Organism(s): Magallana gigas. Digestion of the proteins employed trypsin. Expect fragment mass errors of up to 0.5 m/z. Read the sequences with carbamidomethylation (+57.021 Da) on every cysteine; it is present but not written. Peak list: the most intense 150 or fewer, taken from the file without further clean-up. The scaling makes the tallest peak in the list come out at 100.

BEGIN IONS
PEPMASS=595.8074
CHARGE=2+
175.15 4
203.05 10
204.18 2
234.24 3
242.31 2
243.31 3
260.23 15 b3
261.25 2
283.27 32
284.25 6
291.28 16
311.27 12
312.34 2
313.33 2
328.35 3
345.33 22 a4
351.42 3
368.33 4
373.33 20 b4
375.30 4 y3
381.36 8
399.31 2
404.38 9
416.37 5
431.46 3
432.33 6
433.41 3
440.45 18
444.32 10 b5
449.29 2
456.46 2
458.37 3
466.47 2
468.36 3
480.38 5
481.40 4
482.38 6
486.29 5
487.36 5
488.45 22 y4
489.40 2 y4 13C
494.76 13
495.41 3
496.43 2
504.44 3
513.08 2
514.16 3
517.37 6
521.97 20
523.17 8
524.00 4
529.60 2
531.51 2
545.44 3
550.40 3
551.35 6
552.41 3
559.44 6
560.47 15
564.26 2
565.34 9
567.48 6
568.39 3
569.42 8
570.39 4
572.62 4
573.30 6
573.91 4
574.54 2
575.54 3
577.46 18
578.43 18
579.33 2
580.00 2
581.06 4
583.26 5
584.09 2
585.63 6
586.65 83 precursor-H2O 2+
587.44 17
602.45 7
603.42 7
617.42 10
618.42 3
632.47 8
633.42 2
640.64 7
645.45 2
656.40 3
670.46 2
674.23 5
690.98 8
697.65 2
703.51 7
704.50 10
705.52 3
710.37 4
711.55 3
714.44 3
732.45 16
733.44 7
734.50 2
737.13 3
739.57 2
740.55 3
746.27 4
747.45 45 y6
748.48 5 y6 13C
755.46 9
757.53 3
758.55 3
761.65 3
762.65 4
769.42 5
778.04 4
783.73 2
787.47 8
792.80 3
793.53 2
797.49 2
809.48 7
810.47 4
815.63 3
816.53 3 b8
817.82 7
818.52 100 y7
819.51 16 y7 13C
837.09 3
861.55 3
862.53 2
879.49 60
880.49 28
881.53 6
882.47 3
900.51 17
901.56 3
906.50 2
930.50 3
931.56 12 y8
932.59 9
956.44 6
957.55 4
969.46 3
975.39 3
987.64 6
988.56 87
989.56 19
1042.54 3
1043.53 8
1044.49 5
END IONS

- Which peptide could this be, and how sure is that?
  - SGDLAVCLLDK | 90%

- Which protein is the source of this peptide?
  Uncharacterized protein (CGI_10005313, K1PXK0), residues 369 to 379 (other genes whose proteins hold it: 4).

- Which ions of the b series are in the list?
  b3, b4, b5 and b8.

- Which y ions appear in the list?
  y3, y4, y6, y7 and y8.

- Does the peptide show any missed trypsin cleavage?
  No missed cleavages.